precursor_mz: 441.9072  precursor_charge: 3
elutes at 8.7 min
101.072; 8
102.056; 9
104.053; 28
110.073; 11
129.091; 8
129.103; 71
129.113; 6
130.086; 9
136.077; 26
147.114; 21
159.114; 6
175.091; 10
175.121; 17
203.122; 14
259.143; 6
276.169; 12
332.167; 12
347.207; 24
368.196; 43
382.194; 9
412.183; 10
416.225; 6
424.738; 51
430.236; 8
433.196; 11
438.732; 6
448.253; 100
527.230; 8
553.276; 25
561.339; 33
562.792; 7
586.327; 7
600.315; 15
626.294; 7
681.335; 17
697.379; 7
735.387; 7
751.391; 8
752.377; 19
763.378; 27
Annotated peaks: 175.121 y1, 276.169 y2, 347.207 y3, 448.253 y4, 561.339 y5, 562.792 y9++, 600.315 b5, 763.378 b6, 382.194 b6++, 438.732 b7++, 259.143 y2-NH3, 735.387 a6, 102.056 immonium E, 129.113 immonium R, 136.077 immonium Y
Proposed peptide: AKRDEYLTATR
How sure: high
Mass error: +4.2 ppm
Backbone bonds with an ion: 7 of 10
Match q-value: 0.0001
Order not fixed by the main ion series: A1-K2, R3-E5

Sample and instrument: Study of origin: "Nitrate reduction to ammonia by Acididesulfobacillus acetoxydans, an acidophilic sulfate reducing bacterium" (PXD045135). Biological source: Acididesulfobacillus acetoxydans. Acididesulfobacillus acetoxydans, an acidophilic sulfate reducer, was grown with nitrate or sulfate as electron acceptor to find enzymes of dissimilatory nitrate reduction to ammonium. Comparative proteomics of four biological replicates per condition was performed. Recorded for this sample: strain: DSM 29876; material: cells; medium: anoxic basal medium with glycerol and yeast extract; time: mid-exponential phase; treatment: sulfate as electron acceptor (20 mM sulfate). Enzymatic digestion was performed using trypsin. How were the spectra acquired? On Orbitrap Exploris 480, using HCD.